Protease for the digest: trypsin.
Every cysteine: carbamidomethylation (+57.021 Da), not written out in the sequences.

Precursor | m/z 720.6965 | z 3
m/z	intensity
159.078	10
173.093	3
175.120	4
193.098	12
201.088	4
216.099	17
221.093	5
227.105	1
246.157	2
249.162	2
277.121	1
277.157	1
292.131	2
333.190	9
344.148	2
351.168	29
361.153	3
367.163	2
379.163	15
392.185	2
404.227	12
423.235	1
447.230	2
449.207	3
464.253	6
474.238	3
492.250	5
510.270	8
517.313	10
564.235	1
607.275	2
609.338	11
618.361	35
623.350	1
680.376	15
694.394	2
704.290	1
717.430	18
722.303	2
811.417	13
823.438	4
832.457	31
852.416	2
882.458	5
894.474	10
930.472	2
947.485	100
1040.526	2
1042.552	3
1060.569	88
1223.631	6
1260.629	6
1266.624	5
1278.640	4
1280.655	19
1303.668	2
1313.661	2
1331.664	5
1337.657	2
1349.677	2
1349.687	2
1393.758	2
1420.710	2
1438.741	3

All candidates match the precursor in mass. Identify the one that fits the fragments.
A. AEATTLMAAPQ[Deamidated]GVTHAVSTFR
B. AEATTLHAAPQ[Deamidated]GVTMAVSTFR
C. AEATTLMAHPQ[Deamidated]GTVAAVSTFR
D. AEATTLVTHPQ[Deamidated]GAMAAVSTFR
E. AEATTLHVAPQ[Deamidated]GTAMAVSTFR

Candidate E: AEATTLHVAPQ[Deamidated]GTAMAVSTFR.

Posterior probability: 0.98
Fragment annotation:
175.120: y1
423.235: y3
510.270: y4
609.338: y5
680.376: y6
811.417: y7
882.458: y8
492.250: y9²⁺
1040.526: y10
1266.624: y12
1337.657: y13
201.088: b2
823.438: b8
894.474: b9
1278.640: b13
1349.677: b14
1260.629: b13-H2O
1331.664: b14-H2O
173.093: a2